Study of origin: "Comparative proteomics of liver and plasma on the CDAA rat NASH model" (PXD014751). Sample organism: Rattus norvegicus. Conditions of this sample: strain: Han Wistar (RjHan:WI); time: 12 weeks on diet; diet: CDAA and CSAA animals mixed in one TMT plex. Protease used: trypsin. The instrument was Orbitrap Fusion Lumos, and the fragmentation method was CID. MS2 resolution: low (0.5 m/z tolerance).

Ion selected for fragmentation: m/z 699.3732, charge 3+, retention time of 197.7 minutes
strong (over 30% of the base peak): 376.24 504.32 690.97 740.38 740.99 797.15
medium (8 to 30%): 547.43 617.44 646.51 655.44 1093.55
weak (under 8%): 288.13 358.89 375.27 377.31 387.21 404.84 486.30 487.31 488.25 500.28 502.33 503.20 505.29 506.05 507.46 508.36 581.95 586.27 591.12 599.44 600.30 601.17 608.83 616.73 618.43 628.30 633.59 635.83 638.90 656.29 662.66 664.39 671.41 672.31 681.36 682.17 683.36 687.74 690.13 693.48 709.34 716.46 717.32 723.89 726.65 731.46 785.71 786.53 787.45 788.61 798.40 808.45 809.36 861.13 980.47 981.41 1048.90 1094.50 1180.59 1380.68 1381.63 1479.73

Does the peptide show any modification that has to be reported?
Yep: a TMT 6/10/11-plex tag on the N-terminus, carbamidomethylation on C1 and a TMT 6/10/11-plex tag on K15.

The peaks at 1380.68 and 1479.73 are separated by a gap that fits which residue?
Between the peaks lies a gap of 99.05, matching valine (V), for which the residue mass is 99.07.

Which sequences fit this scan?
(tmt)-C(cam)GDFVGDISEAVIQK(tmt), probability 0.99

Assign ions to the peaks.
376.24 y1; 377.31 y1 isotope; 486.30 y2-H2O; 487.31 y2-NH3; 488.25 y2-NH3 isotope; 504.32 y2; 505.29 y2 isotope; 547.43 b8^2+; 581.95 b9-H2O^2+; 599.44 y3-H2O; 600.30 y3-NH3; 601.17 y3-NH3 isotope; 617.44 y3; 618.43 y3 isotope; 635.83 y10-H2O^2+; 646.51 b10-H2O^2+; 655.44 b10^2+; 681.36 a4; 690.97 b11^2+; 693.48 precursor-H2O^3+; 716.46 y4; 717.32 y4 isotope; 740.38 b12^2+; 787.45 y5; 788.61 y5 isotope; 797.15 b13^2+; 808.45 b5; 809.36 b5 isotope; 861.13 b14^2+; 980.47 b7; 981.41 b7 isotope; 1093.55 b8; 1094.50 b8 isotope; 1380.68 b11; 1381.63 b11 isotope; 1479.73 b12